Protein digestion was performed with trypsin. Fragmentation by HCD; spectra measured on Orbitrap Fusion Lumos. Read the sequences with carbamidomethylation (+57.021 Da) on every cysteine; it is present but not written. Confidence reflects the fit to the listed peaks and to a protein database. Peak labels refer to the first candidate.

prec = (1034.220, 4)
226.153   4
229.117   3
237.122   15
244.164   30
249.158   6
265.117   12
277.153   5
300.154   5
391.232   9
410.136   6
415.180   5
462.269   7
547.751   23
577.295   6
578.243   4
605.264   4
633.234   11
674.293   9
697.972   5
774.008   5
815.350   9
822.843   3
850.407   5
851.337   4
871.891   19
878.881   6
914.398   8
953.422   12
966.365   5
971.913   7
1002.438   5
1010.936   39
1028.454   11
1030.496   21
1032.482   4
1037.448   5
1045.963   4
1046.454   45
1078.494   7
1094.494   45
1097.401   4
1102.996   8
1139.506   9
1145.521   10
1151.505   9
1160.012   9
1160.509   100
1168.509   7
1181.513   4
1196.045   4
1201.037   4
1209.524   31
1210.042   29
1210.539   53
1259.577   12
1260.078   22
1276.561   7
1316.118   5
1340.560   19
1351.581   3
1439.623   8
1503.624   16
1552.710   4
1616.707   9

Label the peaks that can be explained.
226.15: y2-H2O, 229.12: int LN(deam), 237.12: a2, 244.16: y2, 249.16: int YL-CO, 265.12: b2, 277.15: int YL, 300.15: int DAL, 391.23: y3, 410.14: int YMD, 415.18: int DALD, 462.27: y4, 547.75: y9++, 577.30: y5, 605.26: y10++, 633.23: int PM(ox)CLD, 674.29: b17+++, 697.97: b18+++, 774.01: b20+++, 815.35: b14++, 850.41: y7, 871.89: b15++, 953.42: b16++, 1010.94: b17++, 1030.50: y9-CH4SO, 1037.45: b18-H2O++, 1046.45: b18++, 1078.49: y27+++, 1094.49: y9, 1103.00: b19++, 1139.51: b10, 1145.52: y10-CH4SO, 1151.51: b20-H2O++, 1160.51: b20++, 1201.04: b21-H2O++, 1209.52: y10, 1210.04: b21++, 1210.54: b21++ isotope, 1259.58: b22++, 1260.08: b22++ isotope, 1276.56: y11-CH4SO, 1316.12: b23++, 1340.56: y11, 1351.58: b12, 1439.62: y12-CH4SO, 1503.62: y12, 1552.71: y13-CH4SO, 1616.71: y13

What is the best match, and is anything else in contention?
TYLN(deam)GDHVTHPDFMLYDALDVVLYMDPM(ox)CLDAFPK [very likely]

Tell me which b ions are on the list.
b2, b10, b12, b14, b15, b16, b17, b18, b19, b20, b21, b22 and b23.

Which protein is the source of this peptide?
Glutathione S-transferase class-mu 26 kDa isozyme (P08515, Schistosoma japonicum), residues 141 to 175.

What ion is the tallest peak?
The peak at m/z 1160.509 is assigned to b20++, which represents the first 20 residues (TYLNGDHVTHPDFMLYDALD), charge 2+.